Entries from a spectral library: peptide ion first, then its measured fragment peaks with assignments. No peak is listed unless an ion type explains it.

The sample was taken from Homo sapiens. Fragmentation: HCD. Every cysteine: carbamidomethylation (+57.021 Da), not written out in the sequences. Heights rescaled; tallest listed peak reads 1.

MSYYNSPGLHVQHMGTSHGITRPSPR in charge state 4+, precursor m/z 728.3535
mz 110.072 | int 0.09 | ion immonium H
mz 136.076 | int 0.78 | ion immonium Y
mz 191.085 | int 0.14 | ion a2
mz 201.069 | int 0.06 | ion b2-H2O
mz 202.083 | int 0.05 | ion internal NS
mz 209.140 | int 0.03 | ion internal HV-CO
mz 219.079 | int 0.16 | ion b2
mz 223.108 | int 0.16 | ion internal SY-CO
mz 237.134 | int 0.03 | ion internal HV
mz 251.103 | int 0.07 | ion internal SY
mz 278.113 | int 0.08 | ion internal YN
mz 299.139 | int 0.23 | ion internal YY-CO
mz 327.134 | int 0.06 | ion internal YY
mz 364.132 | int 0.36 | ion b3-H2O
mz 382.143 | int 0.15 | ion b3
mz 405.224 | int 0.06 | ion internal PGLH
mz 414.165 | int 0.03 | ion internal SYY
mz 441.175 | int 0.04 | ion internal YYN
mz 456.257 | int 0.06 | ion y4
mz 504.293 | int 0.05 | ion internal PGLHV
mz 510.788 | int 0.03 | ion y9^2
mz 671.023 | int 0.05 | ion y18^3
mz 690.026 | int 0.13 | ion y19^3
mz 722.376 | int 1.00 | ion y20^3
mz 751.386 | int 0.43 | ion y21^3
mz 767.389 | int 0.24 | ion y14^2
mz 789.402 | int 0.39 | ion y22^3
mz 822.417 | int 0.03 | ion y15-H2O^2
mz 822.908 | int 0.08 | ion y15-NH3^2
mz 831.418 | int 0.34 | ion y15^2
mz 843.755 | int 0.32 | ion y23^3
mz 866.486 | int 0.03 | ion y8-NH3
mz 880.952 | int 0.25 | ion y16^2
mz 898.109 | int 0.09 | ion y24^3
mz 898.445 | int 0.19 | ion y24^3 isotope
mz 927.127 | int 0.08 | ion y25^3
mz 927.455 | int 0.18 | ion y25^3 isotope
mz 949.481 | int 0.25 | ion y17^2
mz 1006.021 | int 0.03 | ion y18^2
mz 1034.536 | int 0.09 | ion y19^2
mz 1074.556 | int 0.03 | ion y20-NH3^2
mz 1083.060 | int 0.30 | ion y20^2
mz 1126.577 | int 0.06 | ion y21^2
Confidence: almost certain, 99%

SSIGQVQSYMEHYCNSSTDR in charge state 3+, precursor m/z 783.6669
mz 101.071 | int 0.29 | ion immonium Q
mz 110.072 | int 0.26 | ion immonium H
mz 136.075 | int 0.40 | ion immonium Y
mz 147.076 | int 0.24 | ion a2
mz 157.060 | int 0.06 | ion b2-H2O
mz 171.113 | int 0.07 | ion internal IG
mz 173.128 | int 0.22 | ion internal SI-CO
mz 175.072 | int 0.26 | ion b2
mz 175.119 | int 0.59 | ion y1
mz 183.113 | int 0.07 | ion internal SI-H2O
mz 186.087 | int 0.55 | ion internal GQ
mz 201.123 | int 0.24 | ion internal SI
mz 216.098 | int 0.08 | ion internal QS
mz 228.134 | int 0.21 | ion internal QV
mz 270.145 | int 0.45 | ion b3-H2O
mz 285.154 | int 0.18 | ion internal GQV
mz 299.172 | int 0.33 | ion internal IGQ
mz 345.176 | int 0.13 | ion b4
mz 379.157 | int 0.06 | ion internal QSY
mz 478.229 | int 0.15 | ion y4
mz 565.252 | int 0.08 | ion y5
mz 570.227 | int 0.33 | ion y9^2
mz 679.302 | int 0.27 | ion y6
mz 700.268 | int 0.20 | ion y11^2
mz 781.799 | int 0.23 | ion y12^2
mz 816.319 | int 0.06 | ion y13-H2O^2
mz 825.316 | int 0.82 | ion y13^2
mz 839.330 | int 0.53 | ion y7
mz 880.346 | int 0.37 | ion y14-H2O^2
mz 880.836 | int 0.96 | ion y14-NH3^2
mz 889.349 | int 0.51 | ion y14^2
mz 929.873 | int 0.06 | ion y15-H2O^2
mz 938.882 | int 0.82 | ion y15^2
mz 994.390 | int 0.17 | ion y16-NH3^2
mz 1002.391 | int 0.77 | ion y8
mz 1022.911 | int 0.26 | ion y17-NH3^2
mz 1031.420 | int 1.00 | ion y17^2
mz 1139.449 | int 0.62 | ion y9
mz 1268.492 | int 0.41 | ion y10
mz 1399.521 | int 0.21 | ion y11
mz 1562.587 | int 0.14 | ion y12
mz 1649.604 | int 0.21 | ion y13
Confidence: almost certain, 99%